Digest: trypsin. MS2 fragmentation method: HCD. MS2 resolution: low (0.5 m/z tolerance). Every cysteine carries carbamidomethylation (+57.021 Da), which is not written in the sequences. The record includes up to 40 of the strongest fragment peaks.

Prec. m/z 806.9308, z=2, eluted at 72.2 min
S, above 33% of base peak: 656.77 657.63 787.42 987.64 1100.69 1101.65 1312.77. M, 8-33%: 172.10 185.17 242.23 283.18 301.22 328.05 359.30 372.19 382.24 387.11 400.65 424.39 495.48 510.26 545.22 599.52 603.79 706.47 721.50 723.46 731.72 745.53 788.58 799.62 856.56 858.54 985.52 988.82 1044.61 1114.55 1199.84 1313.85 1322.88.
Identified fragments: 185.17 = b2; 242.23 = b3; 359.30 = y3; 495.48 = b6-H2O; 787.42 = y7; 788.58 = y7 M+1; 858.54 = y8; 987.64 = y9; 988.82 = y9 M+1; 1100.69 = y10; 1101.65 = y10 M+1; 1199.84 = y11
Possible peptides:
1) LAGATVIEASPEDALR (confidence 0.99)
Monoisotopic mass: 1611.8468 Da
Matched intensity: 38%
Backbone bonds with an ion: 8 of 15
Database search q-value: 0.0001
Neutral mass: 1611.847 Da
Order taken from the database: L1-A2, A4-T5, S10-D13, A14-R16